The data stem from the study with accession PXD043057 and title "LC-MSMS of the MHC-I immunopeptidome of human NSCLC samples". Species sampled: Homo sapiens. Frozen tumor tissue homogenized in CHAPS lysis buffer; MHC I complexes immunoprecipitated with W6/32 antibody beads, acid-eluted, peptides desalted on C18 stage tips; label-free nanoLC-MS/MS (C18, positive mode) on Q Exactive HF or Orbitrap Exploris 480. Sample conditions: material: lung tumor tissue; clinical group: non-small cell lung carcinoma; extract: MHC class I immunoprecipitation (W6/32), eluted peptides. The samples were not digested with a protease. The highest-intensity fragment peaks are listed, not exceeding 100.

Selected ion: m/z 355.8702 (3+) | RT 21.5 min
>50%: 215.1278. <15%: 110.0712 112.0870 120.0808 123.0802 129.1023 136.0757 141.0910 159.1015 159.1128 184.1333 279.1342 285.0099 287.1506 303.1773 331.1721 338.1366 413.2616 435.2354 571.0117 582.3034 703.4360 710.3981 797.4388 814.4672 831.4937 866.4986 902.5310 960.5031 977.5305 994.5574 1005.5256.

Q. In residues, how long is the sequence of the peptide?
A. Residue count: 8.

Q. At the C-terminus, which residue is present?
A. Tyrosine, i.e. Y.

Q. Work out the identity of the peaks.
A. 279.1342 (y2 +PY); 435.2354 (y3 +R); 582.3034 (y4 +F); 710.3981 (y5 +K); 866.4986 (y6 +R); 994.5574 (y7 +Q); 977.5305 (y7-NH3); 413.2616 (QRK internal); 112.0870 (Imm-R-NH3); 120.0808 (Imm-F); 136.0757 (Imm-Y)

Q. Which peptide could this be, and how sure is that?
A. AQRKFRPY
How sure: 0.99
Other possibilities: none close

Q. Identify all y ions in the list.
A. y2, y3, y4, y5, y6 and y7.